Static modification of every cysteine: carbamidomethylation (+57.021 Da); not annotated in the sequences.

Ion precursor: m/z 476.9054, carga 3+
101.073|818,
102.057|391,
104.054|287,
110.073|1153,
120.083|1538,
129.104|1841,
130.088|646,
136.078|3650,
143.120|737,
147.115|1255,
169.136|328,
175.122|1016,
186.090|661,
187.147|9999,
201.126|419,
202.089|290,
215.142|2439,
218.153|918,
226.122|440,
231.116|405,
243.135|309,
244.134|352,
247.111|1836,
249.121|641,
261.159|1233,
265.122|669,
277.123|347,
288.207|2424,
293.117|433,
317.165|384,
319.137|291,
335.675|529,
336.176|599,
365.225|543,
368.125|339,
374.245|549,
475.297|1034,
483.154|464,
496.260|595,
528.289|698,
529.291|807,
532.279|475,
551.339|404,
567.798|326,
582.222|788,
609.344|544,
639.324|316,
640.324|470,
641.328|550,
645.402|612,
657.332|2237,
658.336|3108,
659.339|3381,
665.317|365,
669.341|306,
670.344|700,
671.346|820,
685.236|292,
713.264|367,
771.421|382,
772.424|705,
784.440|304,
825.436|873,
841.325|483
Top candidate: VDDHDMAGLTLNK (fairly high, 90%)
Chemical formula: C59H97N17O22S
Mass error: +16.0 ppm
Backbone bonds with an ion: 9 of 12
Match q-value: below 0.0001
Source protein: Peptidase S41 (CKN69_10255, A0A7Z8CY17)
Location: 160-172
Order not shown by the fragments: D2-D5
Assignments:
- immonium M, 104.054
- immonium H, 110.073
- y(1)-H2O, 129.104
- y(1)-NH3, 130.088
- y(1), 147.115
- y(2)-NH3, 244.134
- y(2), 261.159
- y(3), 374.245
- y(4), 475.297
- b(5), 582.222
- y(6), 645.402
- y(12)++, 665.317
- b(6), 713.264
- b(8), 841.325

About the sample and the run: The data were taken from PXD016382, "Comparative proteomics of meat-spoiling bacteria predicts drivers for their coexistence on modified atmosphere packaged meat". Experimental condition: material: bacterial cells; medium: meat simulation medium; time: exponential growth phase. Protease: trypsin. These are HCD spectra acquired on Q Exactive HF-X.